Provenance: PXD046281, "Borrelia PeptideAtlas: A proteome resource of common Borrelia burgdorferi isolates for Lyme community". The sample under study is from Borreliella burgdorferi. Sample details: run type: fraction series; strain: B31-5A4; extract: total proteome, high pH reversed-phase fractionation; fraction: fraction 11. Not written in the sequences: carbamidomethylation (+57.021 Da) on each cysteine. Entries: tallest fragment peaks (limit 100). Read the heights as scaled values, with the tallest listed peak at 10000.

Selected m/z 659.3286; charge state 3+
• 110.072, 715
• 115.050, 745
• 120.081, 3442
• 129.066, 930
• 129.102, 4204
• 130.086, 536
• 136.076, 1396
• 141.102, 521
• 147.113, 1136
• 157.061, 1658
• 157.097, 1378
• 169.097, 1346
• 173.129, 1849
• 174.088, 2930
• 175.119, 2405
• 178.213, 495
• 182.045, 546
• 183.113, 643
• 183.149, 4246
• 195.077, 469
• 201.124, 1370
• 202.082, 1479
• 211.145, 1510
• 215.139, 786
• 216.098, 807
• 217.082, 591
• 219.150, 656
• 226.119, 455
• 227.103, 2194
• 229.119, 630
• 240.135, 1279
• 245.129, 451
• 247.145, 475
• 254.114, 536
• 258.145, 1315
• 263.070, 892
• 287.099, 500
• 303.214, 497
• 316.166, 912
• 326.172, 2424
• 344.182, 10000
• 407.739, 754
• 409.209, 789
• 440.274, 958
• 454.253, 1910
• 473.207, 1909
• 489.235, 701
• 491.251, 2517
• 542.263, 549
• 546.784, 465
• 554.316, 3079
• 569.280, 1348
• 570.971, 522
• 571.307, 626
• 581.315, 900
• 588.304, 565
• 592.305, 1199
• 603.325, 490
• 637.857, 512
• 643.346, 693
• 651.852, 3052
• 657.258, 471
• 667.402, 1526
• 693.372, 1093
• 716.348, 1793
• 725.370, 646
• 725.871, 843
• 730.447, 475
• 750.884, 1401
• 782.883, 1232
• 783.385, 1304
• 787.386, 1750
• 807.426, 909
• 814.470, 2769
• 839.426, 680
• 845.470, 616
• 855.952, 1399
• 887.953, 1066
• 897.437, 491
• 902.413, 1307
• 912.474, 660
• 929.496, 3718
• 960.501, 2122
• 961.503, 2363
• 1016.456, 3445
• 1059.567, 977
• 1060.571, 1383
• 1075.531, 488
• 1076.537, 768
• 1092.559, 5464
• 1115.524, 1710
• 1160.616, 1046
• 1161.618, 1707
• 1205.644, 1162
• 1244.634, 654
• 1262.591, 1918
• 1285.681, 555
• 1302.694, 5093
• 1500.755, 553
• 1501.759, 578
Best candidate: NSPIDM(ox)PLYDFINHKR (confidence 99%)
Error: +0.9 ppm | Backbone bonds with an ion: 14 of 15
Fragment annotation: {"y8": 1092.559, "y10": 1302.694, "y7": 929.496, "Imm-F": 120.081, "y4": 554.316, "y10^2+": 651.852, "a2": 174.088, "y6": 814.470, "int. PID": 326.172, "y1": 175.119, "int. PIDM(ox)": 473.207, "y5": 667.402, "b2": 202.082, "y12-CH4SO^2+": 750.884, "y14-CH4SO^2+": 855.952, "Imm-Y": 136.076, "y12^2+ isotope": 783.385, "y12^2+": 782.883, "y14^3+": 592.305, "y9": 1205.644, "y11-CH4SO^2+": 693.372, "y14^2+": 887.953, "y3": 440.274, "y13-CH4SO^2+": 807.426, "y11^2+ isotope": 725.871, "y6^2+": 407.739, "Imm-H": 110.072, "int. PLYD": 489.235, "y13^2+": 839.426, "y7-NH3": 912.474, "y11^2+": 725.370, "y12-CH4SO isotope": 1501.759, "y10-NH3": 1285.681, "y12-CH4SO": 1500.755, "y2": 303.214, "y9^2+": 603.325, "y8-NH3": 1075.531, "b6-NH3": 657.258, "y8^2+": 546.784}